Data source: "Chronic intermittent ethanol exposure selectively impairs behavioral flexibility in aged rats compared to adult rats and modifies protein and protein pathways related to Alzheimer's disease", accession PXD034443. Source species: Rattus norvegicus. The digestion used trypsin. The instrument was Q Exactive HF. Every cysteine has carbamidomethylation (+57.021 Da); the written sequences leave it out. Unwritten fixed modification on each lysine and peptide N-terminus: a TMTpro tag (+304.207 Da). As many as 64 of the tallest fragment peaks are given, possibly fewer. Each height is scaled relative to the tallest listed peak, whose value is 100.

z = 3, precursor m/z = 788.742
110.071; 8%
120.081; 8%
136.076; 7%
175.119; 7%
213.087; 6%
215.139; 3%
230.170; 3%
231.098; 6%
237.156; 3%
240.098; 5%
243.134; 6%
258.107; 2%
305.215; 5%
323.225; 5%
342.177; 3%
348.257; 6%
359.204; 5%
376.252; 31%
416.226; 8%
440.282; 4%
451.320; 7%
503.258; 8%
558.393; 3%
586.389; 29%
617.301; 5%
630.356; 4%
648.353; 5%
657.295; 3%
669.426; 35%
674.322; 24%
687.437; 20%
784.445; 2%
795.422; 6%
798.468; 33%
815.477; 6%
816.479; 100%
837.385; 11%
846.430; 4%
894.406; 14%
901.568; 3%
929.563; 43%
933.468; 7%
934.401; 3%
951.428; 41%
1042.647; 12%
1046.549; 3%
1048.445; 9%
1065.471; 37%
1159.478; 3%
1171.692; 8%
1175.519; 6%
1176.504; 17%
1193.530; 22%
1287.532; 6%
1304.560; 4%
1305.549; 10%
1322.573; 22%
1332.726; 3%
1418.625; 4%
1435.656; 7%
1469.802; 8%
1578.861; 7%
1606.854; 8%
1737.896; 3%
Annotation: b(5) = 816.479; b(6) = 929.563; y(10) = 951.428; y(11) = 1065.471; b(4)-H2O = 669.426; b(5)-H2O = 798.468; b(1) = 376.252; b(3) = 586.389; y(7) = 674.322; y(12) = 1193.530; y(13) = 1322.573; b(4) = 687.437; y(12)-NH3 = 1176.504; y(9) = 894.406; b(7) = 1042.647; y(8) = 837.385; y(13)-NH3 = 1305.549; y(11)-NH3 = 1048.445; y(4) = 416.226; y(5) = 503.258; b(8) = 1171.692; y(1) = 175.119; imm(Y) = 136.076; y(14) = 1435.656; a(1) = 348.257; internal TE = 231.098; internal EL = 243.134; y(12)-H2O = 1175.519; internal TE-H2O = 213.087; y(3) = 359.204; y(6) = 617.301; whole tag = 305.215; internal EQ-H2O = 240.098; y(13)-H2O = 1304.560; y(14)-NH3 = 1418.625; y(7)-NH3 = 657.295; a(6) = 901.568; internal IT = 215.139; a(3) = 558.393; y(3)-NH3 = 342.177; y(10)-NH3 = 934.401; internal EQ = 258.107
Sequence: APITELLEQNGGYGNSGPSR
Confidence: 0.99
Alternative assignments: nothing close
Modified residues: only the fixed ones
Intensity explained: 85%
Protein match: Cyclin-G-associated kinase (Gak, P97874)
Protein positions: 326-345
Measured neutral mass: 2363.204 Da
Residues whose order the peaks leave open: P2-I3, P18-S19